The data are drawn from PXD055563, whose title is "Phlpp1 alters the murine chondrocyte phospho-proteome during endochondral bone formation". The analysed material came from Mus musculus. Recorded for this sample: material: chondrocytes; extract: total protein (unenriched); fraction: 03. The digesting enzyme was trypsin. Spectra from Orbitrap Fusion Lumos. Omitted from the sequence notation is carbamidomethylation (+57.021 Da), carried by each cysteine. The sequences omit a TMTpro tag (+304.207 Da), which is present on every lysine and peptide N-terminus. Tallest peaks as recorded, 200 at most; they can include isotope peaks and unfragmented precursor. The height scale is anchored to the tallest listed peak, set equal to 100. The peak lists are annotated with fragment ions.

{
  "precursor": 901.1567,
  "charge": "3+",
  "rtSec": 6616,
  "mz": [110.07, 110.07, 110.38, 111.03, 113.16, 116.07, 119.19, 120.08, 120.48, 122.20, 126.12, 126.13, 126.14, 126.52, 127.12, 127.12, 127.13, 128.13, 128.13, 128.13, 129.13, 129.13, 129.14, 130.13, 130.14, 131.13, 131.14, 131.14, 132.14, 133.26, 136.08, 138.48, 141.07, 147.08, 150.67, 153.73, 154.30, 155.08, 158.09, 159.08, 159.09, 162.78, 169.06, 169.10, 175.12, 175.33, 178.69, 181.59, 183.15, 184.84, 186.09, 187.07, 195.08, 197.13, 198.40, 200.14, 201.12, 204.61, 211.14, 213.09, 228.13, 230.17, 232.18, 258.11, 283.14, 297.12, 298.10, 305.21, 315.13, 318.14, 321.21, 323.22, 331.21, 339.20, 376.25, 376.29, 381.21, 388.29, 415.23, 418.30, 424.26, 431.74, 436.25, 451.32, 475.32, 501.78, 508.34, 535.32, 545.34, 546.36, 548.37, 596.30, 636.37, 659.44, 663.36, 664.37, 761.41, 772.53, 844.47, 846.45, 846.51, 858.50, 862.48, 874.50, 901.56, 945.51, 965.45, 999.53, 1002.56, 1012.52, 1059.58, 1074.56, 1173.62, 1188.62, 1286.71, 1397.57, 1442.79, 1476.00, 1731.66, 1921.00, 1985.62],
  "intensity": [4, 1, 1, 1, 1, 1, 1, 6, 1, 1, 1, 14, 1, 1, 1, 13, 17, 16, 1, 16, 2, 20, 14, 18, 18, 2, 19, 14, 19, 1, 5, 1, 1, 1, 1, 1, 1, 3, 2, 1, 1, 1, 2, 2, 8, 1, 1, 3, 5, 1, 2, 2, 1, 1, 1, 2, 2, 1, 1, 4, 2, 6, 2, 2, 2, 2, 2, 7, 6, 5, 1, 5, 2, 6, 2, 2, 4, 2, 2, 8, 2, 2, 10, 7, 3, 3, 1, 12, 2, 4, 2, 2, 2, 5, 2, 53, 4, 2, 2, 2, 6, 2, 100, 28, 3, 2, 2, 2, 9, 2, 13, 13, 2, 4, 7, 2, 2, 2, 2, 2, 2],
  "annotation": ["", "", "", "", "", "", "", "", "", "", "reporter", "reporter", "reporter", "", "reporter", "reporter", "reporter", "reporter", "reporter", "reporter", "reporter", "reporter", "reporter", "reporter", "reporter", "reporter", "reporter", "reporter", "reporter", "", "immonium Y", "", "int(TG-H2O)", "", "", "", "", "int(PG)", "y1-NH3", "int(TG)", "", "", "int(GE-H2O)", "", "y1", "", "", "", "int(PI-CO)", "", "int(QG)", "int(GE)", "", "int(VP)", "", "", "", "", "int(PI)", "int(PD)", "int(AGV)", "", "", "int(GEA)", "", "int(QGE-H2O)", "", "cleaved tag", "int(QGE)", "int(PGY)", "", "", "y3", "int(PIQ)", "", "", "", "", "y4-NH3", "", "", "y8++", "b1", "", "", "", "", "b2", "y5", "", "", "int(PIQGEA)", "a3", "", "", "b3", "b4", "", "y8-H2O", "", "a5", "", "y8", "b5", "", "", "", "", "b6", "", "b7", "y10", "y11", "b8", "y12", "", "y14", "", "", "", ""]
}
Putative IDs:
- MVEPIQGEAGVIVPDPGYLTGVR, probability 99%
Mass error: +0.1 ppm | Intensity explained: 81% | Backbone bonds with an ion: 16 of 22 | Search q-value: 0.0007 | Precursor neutral mass: 2700.448 Da | Specificity: one end was not made by the enzyme